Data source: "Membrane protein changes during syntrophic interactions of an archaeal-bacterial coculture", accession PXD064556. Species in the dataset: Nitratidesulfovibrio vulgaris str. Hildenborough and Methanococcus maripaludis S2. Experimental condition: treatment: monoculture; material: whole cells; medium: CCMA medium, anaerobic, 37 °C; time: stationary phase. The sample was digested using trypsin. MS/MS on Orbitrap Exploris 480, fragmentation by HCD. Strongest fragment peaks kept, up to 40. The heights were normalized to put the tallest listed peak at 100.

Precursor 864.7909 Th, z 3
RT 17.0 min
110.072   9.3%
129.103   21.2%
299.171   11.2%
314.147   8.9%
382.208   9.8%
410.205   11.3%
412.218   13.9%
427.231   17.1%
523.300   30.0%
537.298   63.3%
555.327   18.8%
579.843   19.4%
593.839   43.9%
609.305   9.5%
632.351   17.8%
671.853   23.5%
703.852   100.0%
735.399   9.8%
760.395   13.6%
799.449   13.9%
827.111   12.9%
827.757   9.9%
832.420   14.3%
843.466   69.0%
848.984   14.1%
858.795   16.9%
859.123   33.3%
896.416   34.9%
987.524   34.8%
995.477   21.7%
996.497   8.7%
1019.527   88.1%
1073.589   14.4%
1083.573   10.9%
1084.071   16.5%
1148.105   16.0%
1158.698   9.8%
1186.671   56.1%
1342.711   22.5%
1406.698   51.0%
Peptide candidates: {"IGQGAKPGIGGHLPGEKVSAEVSM[Oxidation]TR": 0.90}
Mods: oxidation on M24
Theoretical neutral mass: 2591.3490 Da
Matched intensity: 77%
Bonds covered: 9 of 25
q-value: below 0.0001
Organism: Methanococcus maripaludis
Precursor neutral mass: 2591.351 Da
Order not shown by the fragments: I1-Q3, G4-A5, P7-H12, P14-E16, S19-E21, V22-R26
Peak assignments: y13²⁺ at 703.852; y20²⁺ at 1019.527; b12²⁺ at 537.298; b13 at 1186.671; y13 at 1406.698; b13²⁺ at 593.839; y8 at 896.416; y20-CH4SO²⁺ at 987.524; prec-NH3³⁺ at 859.123; y13-CH4SO²⁺ at 671.853; y9 at 995.477; b6 at 555.327; b5 at 427.231; prec-H2O³⁺ at 858.795; y21²⁺+i at 1084.071; b12 at 1073.589; y8-CH4SO at 832.420; b18²⁺ at 848.984; b17²⁺ at 799.449; internal PGEK at 412.218; y14²⁺ at 760.395; b5-NH3 at 410.205; b3 at 299.171; y21²⁺ at 1083.573; internal PGIGG at 382.208; b16²⁺ at 735.399; y5 at 609.305; immonium H at 110.072; internal GQGA at 314.147